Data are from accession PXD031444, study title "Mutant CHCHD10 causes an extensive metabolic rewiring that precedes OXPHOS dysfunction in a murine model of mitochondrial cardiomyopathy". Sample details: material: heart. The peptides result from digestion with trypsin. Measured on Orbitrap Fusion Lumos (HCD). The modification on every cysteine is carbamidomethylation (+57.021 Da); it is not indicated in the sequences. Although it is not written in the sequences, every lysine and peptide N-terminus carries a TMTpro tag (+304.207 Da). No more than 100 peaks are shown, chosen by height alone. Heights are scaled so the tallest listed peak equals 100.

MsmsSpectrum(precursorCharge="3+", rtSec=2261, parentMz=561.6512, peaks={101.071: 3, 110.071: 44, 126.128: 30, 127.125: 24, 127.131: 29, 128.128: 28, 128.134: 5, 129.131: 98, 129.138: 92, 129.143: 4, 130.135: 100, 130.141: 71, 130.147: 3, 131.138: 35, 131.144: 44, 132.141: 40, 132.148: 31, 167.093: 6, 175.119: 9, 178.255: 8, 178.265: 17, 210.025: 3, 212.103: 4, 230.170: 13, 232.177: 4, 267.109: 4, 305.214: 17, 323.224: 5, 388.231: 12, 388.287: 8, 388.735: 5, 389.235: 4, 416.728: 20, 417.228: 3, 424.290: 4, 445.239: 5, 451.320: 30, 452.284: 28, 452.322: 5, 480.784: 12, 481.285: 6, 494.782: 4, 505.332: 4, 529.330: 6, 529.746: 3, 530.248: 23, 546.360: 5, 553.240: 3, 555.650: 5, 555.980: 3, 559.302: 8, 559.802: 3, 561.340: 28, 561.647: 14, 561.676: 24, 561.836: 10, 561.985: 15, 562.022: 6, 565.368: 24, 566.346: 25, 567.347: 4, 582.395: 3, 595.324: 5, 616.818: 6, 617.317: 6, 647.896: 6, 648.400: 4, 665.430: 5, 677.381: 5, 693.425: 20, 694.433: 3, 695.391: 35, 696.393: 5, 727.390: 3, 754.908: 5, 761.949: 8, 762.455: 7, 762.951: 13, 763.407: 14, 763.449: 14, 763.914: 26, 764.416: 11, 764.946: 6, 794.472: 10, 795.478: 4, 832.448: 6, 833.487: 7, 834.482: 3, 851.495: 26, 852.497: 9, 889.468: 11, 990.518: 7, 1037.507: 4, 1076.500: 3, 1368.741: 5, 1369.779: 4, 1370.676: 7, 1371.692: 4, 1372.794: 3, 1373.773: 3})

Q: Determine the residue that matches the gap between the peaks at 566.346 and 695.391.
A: The difference is 129.045, which corresponds to glutamate (E), residue mass 129.043.

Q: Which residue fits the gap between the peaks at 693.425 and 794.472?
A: Between the peaks lies a gap of 101.047, matching threonine (T), for which the residue mass is 101.048.

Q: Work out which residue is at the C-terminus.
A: Lysine, K.

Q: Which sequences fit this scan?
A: FLQTGHEDK
Confidence: confident

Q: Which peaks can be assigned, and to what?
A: 451.320 y1, 566.346 y2, 695.391 y3, 832.448 y4, 416.728 y4^2, 889.468 y5, 445.239 y5^2, 990.518 y6, 452.284 b1, 565.368 b2, 693.425 b3, 794.472 b4, 851.495 b5, 494.782 b6^2, 559.302 b7^2, 616.818 b8^2, 677.381 y3-H2O, 833.487 b5-H2O, 424.290 a1, 665.430 a3, 555.650 precursor-H2O^3, 561.647 precursor^3, 267.109 internal-HE, 101.071 immonium Q, 110.071 immonium H, 305.214 cleaved tag, 126.128 reporter, 127.125 reporter, 127.131 reporter, 128.128 reporter, 128.134 reporter, 129.131 reporter, 129.138 reporter, 129.143 reporter, 130.135 reporter, 130.141 reporter, 130.147 reporter, 131.138 reporter, 131.144 reporter, 132.141 reporter, 132.148 reporter, 417.228 y4^2+i, 452.322 y1+i, 555.980 precursor-H2O^3+i, 559.802 b7^2+i, 561.985 precursor^3+i, 567.347 y2+i, 617.317 b8^2+i, 694.433 b3+i, 696.393 y3+i, 795.478 b4+i, 834.482 b5-H2O+i, 852.497 b5+i

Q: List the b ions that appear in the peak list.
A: b1, b2, b3, b4, b5, b6, b7 and b8.

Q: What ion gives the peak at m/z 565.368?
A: The identity of the m/z 565.368 peak is b2: the first 2 residues (FL), charge 1+.